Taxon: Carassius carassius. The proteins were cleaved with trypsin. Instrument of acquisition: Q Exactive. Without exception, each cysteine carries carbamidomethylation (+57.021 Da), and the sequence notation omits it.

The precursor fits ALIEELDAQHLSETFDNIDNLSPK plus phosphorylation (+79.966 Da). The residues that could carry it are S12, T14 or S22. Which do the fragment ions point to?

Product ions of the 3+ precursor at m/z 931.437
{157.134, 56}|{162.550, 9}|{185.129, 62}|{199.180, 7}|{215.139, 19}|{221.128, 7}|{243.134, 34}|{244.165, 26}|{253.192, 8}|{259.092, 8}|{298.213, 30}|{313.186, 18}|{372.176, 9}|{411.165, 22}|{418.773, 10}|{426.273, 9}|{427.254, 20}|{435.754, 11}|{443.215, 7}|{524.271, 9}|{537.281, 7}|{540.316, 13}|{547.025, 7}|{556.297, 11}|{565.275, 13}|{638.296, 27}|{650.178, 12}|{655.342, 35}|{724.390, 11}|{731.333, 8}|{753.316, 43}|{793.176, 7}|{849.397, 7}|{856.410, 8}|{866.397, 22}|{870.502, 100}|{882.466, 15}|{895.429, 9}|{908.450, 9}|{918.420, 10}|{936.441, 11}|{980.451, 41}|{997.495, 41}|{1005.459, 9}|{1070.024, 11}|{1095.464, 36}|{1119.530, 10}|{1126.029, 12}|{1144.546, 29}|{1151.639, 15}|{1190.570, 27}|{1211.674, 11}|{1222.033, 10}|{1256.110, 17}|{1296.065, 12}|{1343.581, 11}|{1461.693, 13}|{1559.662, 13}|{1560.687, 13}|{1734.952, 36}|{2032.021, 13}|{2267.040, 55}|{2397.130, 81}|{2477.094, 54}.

The modification is assigned to S22: ALIEELDAQHLSETFDNIDNLS(+79.97)PK. The ion evidence from y6 at 753.316, y8 at 980.451 and y9 at 1095.464 matches a modified S22 and not a modification on T14. For y6 at 753.316, y8 at 980.451 and y9 at 1095.464, S22 gives a match and placement on S12 gives none.

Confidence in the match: 99%
Peak labels: 157.13 is a2, 185.13 is b2, 215.14 is int(IE-CO), 243.13 is int(IE), 244.17 is y2, 259.09 is int(EE), 298.21 is b3, 313.19 is y3-H3PO4, 372.18 is int(IEE), 411.17 is y3, 426.27 is y4-H3PO4, 427.25 is b4, 540.32 is y5-H3PO4, 556.30 is b5, 638.30 is y5, 655.34 is y6-H3PO4, 753.32 is y6, 856.41 is y15-H3PO4^2+, 866.40 is y7, 882.47 is y8-H3PO4, 980.45 is y8, 997.50 is y9-H3PO4, 1070.02 is y19-H3PO4^2+, 1095.46 is y9, 1126.03 is b20-H2O^2+, 1144.55 is y10-H3PO4, 1296.07 is y22-NH3^2+, 1343.58 is y11, 1461.69 is y13-H3PO4, 1559.66 is y13, 2397.13 is y21-H3PO4, 2477.09 is y21-H2O